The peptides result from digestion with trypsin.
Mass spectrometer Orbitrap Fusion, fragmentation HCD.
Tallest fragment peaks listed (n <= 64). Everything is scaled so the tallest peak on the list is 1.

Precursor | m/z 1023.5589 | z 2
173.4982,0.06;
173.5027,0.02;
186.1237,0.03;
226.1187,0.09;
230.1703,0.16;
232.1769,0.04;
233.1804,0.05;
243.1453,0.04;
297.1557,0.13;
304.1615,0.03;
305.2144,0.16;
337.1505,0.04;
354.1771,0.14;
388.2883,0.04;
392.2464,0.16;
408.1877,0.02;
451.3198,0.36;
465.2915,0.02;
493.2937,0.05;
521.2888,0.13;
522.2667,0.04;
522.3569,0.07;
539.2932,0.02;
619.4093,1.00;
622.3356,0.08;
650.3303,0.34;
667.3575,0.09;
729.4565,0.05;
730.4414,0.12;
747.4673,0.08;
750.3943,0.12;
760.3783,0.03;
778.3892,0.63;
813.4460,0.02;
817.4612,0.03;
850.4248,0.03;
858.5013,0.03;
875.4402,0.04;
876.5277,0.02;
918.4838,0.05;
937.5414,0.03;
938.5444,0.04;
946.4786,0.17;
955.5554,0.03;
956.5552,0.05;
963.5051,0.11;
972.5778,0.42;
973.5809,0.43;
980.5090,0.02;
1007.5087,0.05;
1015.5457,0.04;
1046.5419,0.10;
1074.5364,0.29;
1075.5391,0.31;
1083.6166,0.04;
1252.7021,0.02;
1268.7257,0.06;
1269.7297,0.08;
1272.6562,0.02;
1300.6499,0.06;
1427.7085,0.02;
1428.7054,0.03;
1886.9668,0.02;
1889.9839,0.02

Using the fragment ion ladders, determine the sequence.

With a charge of 2+, the precursor at m/z 1023.5589 amounts to 2045.103 Da as a neutral molecule.

We read the y series from the C-terminus, starting from water plus a proton (19.018):
y1 451.3198: +432.3020 = K(+304.21)
y2 522.3569: +71.0371 = A
y3 619.4093: +97.0524 = P
y4 747.4673: +128.0580 = Q
y6 972.5778: +225.1105 = a gap (could be P + Q, in either order)
y? 1268.7257: +296.1479 = an open gap
Last y -> MH+ (whole peptide): 777.38 = an open gap

b series, reading in from the N-terminus, initial value a proton (1.007):
b1 392.2464: +391.2391 = S with the terminal +304.21
b2 521.2888: +129.0424 = E
b3 650.3303: +129.0415 = E
b4 778.3892: +128.0589 = Q
b5 875.4402: +97.0510 = P
b6 946.4786: +71.0384 = A
b7 1074.5364: +128.0578 = Q
b? 1427.7085: +353.1721 = an open gap
Delta (MH+ - H2O - last b): 600.39 = an open gap

Putting the steps together: (tmtpro)-SEEQPAQ[225.1105 Da]QPAK(tmtpro). This is not a full sequence.

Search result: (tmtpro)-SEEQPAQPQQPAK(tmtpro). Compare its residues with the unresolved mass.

- PQ: calculated 225.111, observed 225.1105
Whole peptide: calculated 2045.104 Da, measured 2045.103.

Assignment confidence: 0.99
Interpreted peaks:
| m/z | ion |
|---|---|
| 451.3198 | y1 |
| 522.3569 | y2 |
| 619.4093 | y3 |
| 747.4673 | y4 |
| 972.5778 | y6 |
| 1268.7257 | y9 |
| 392.2464 | b1 |
| 521.2888 | b2 |
| 650.3303 | b3 |
| 778.3892 | b4 |
| 875.4402 | b5 |
| 946.4786 | b6 |
| 1074.5364 | b7 |
| 1427.7085 | b10 |
| 729.4565 | y4-H2O |
| 730.4414 | y4-NH3 |
| 858.5013 | y5-NH3 |
| 955.5554 | y6-NH3 |
| 1083.6166 | y7-NH3 |
| 760.3783 | b4-H2O |
| 493.2937 | a2 |
| 622.3356 | a3 |
| 750.3943 | a4 |
| 918.4838 | a6 |
| 1046.5419 | a7 |
| 226.1187 | int QP |
| 297.1557 | int QPA |
| 354.1771 | int QPQ |
| 522.2667 | int PAQPQ |
| 305.2144 | cleaved tag |
| 973.5809 | y6 isotope |
| 1075.5391 | b7 isotope |
| 1269.7297 | y9 isotope |
| 1428.7054 | b10 isotope |